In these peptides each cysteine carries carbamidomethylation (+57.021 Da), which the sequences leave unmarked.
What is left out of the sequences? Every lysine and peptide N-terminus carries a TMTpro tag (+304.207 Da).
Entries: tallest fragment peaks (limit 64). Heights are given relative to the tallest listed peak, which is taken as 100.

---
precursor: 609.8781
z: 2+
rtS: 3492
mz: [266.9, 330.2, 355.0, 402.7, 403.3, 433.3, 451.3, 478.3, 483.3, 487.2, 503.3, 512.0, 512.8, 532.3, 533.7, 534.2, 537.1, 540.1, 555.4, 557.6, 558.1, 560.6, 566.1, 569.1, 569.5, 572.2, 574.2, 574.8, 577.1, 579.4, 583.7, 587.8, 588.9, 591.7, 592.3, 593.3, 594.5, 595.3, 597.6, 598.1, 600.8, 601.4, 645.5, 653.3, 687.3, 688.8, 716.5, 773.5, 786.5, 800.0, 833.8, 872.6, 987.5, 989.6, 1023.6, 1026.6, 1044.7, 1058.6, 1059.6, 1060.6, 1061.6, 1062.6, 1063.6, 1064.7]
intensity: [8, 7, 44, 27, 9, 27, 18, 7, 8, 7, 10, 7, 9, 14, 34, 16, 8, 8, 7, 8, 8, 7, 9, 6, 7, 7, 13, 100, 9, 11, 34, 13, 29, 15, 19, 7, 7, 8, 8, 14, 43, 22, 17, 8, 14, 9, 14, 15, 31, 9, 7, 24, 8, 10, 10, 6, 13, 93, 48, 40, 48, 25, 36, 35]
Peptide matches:
1. QVLAGVTAR	99%
Mods: only the fixed ones
Elemental formula: C47[13C]7H96N14[15N]2O15
Precursor mass error: -0.0 ppm
Share of listed intensity explained: 20%
Backbone bonds with an ion: 7 of 8
Peak assignments: y5 503.3, y7 687.3, y8 786.5, b1 433.3, b2 532.3, b3 645.5, b4 716.5, b5 773.5, b6 872.6, b8 1044.7, y3-NH3 330.2, b8-H2O 1026.6, parent-H2O++ 600.8

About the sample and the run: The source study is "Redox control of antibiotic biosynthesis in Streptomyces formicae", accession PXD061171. Material from Streptomyces formicae was analysed. Conditions of this sample: material: whole-cell biomass; medium: SFM agar; time: 5 days growth. Proteins were subjected to digestion with trypsin. Mass spectrometer: Orbitrap Eclipse. Fragmentation method: CID. Expect fragment mass errors of up to 0.5 m/z.